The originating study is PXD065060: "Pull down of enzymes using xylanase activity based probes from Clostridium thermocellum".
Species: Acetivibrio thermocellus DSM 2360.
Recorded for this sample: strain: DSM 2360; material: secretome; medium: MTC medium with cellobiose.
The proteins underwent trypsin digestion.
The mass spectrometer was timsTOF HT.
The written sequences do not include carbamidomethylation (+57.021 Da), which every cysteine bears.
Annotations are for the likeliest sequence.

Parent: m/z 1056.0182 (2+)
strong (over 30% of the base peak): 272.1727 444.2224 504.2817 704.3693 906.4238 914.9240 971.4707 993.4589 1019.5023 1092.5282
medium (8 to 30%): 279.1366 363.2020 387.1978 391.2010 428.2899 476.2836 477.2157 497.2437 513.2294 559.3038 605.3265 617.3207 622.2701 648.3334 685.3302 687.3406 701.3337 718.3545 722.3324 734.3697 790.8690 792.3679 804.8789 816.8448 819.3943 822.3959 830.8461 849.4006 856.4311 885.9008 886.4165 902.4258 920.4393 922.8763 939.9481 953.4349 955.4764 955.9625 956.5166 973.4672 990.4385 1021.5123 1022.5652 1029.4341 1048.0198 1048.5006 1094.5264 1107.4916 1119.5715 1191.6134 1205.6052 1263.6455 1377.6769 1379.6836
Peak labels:
ion	m/z
y2 +PR	272.1727
y3 +D	387.1978
y4 +G	444.2224
y6 +FI	704.3693
y7 +D	819.3943
y8 +S	906.4238
y9 +S	993.4589
y10 +V	1092.5282
y11 +V	1191.6134
y13 +DA	1377.6769
y16 2+ +YTE	885.9008
b5	504.2817
b6 +T	605.3265
b7 +E	734.3697
b8 +D	849.4006
b9 +A	920.4393
b10 +V	1019.5023
b12 +VS	1205.6052
y6-NH3	687.3406
b9-H2O	902.4258
a5	476.2836
Candidates: {"GILGYTEDAVVSSDFIGDPR": 0.99}
Monoisotopic mass: 2110.0219 Da | Error: -0.0 ppm | Share of listed intensity explained: 50% | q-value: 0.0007 | Protein's organism: Acetivibrio thermocellus | Observed mass: 2110.022 Da | Stretches of unproven order: G1-G4, F15-I16, P19-R20